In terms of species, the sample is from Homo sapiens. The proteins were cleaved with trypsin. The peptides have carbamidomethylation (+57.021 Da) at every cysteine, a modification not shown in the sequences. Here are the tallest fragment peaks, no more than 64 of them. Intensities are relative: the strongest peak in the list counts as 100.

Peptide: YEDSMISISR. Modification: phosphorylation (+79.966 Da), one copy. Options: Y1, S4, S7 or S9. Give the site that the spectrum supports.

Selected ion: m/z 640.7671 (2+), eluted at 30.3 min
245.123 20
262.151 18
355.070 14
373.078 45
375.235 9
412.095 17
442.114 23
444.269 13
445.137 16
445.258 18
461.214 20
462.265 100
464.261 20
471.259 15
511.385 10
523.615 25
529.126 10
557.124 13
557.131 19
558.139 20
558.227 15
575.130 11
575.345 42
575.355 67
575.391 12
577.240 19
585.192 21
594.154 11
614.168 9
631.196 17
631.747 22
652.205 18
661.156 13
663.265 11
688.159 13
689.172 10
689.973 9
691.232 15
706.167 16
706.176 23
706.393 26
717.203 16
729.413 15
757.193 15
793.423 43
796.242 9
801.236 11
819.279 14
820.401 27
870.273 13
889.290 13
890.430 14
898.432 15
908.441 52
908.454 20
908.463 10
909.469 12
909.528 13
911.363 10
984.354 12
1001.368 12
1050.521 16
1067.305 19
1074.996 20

Site assignment: Y1 (Y[+79.9663]EDSMISISR). The signal assigned to b2 at 373.078, y7 at 793.423 and y8 at 908.454 is compatible with Y1 and not with S4. Ion(s) b2 at 373.078, y4 at 462.265 and y5 at 575.355: match for Y1, no match for S7. Fits Y1, not S9: b2 at 373.078, y4 at 462.265 and y5 at 575.355.

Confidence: confident, 99%
Peak annotations:
ion	m/z
y2-NH3	245.123
y2	262.151
b2-H2O	355.070
b2	373.078
y3	375.235
y4	462.265
b4-H2O	557.124
b4	575.130
y5	575.355
parent-H2O++	631.747
b5-H2O	688.159
b5	706.176
y6	706.393
y7	793.423
b6	819.279
y8-H2O	890.430
y8	908.454
b8-H2O	1001.368